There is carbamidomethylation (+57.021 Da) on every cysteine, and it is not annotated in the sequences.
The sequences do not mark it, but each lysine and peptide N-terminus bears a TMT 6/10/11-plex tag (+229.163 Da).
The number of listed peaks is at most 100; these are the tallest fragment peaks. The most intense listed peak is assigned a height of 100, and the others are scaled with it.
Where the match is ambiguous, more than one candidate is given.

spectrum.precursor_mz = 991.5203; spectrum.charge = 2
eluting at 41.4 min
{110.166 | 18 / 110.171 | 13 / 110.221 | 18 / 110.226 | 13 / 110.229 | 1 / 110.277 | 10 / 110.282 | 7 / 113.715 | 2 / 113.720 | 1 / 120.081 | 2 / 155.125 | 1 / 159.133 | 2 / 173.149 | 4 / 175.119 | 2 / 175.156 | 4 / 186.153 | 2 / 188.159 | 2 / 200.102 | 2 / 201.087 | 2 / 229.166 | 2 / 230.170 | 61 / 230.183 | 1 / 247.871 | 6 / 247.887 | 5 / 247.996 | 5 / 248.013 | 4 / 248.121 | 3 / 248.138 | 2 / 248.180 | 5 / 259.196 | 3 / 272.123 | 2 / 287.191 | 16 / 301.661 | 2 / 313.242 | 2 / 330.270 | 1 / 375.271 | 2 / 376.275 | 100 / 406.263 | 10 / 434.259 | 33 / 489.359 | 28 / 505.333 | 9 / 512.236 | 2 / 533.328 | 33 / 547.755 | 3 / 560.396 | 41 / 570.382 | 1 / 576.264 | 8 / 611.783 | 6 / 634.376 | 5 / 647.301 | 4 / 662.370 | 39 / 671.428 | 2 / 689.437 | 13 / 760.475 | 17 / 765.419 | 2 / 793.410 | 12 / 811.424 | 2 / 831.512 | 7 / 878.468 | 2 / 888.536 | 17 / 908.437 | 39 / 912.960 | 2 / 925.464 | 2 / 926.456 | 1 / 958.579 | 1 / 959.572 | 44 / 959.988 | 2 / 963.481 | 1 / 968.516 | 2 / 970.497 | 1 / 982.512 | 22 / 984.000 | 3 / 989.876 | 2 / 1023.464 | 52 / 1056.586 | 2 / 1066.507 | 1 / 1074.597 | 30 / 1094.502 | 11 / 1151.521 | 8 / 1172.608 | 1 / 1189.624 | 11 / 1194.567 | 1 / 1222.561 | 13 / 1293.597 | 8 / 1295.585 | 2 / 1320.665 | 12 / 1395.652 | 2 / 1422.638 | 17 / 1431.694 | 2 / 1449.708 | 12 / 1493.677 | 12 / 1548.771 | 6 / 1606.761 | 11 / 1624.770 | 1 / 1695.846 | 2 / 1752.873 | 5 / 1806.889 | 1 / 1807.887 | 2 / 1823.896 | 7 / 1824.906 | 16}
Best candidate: GFVEMDDAGAAEAIK, probability 0.99
Elemental formula: C81[13C]8H142N18[15N]2O28S
Matched intensity: 78%
Backbone bonds with an ion: 14 of 14
Protein: RNA-binding protein (DQK91_13565, A0A6P1ZFQ6)
Taxon: Oceanidesulfovibrio marinus
Neutral mass: 1981.026 Da
Residues the ladder does not order: none
Labelled peaks: immonium F (120.081) | int. AGA (200.102) | int. AE (201.087) | intact tag (230.170) | a1 (259.196) | int. AAE (272.123) | b1 (287.191) | y1 (376.275) | a2 (406.263) | b2 (434.259) | y2 (489.359) | a3 (505.333) | b3 (533.328) | y3 (560.396) | a4 (634.376) | b4 (662.370) | y4-H2O (671.428) | y4 (689.437) | y5 (760.475) | a5 (765.419) | b5 (793.410) | y6 (831.512) | y7 (888.536) | b6 (908.437) | y8 (959.572) | p-H2O²⁺ (982.512) | b7 (1023.464) | y9-H2O (1056.586) | a8 (1066.507) | y9 (1074.597) | b8 (1094.502) | b9 (1151.521) | y10-NH3 (1172.608) | y10 (1189.624) | a10 (1194.567) | b10 (1222.561) | b11 (1293.597) | y11 (1320.665) | b12 (1422.638) | y12-H2O (1431.694) | y12 (1449.708) | b13 (1493.677) | y13 (1548.771) | b14 (1606.761) | y14 (1695.846)

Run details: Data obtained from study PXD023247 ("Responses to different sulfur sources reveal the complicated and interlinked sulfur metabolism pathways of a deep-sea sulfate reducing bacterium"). The sample material stems from Oceanidesulfovibrio marinus. The sample: run type: fraction series; strain: CS1; material: cells. Proteolysis: trypsin. The spectra come from Q Exactive Plus, and fragmentation was by HCD.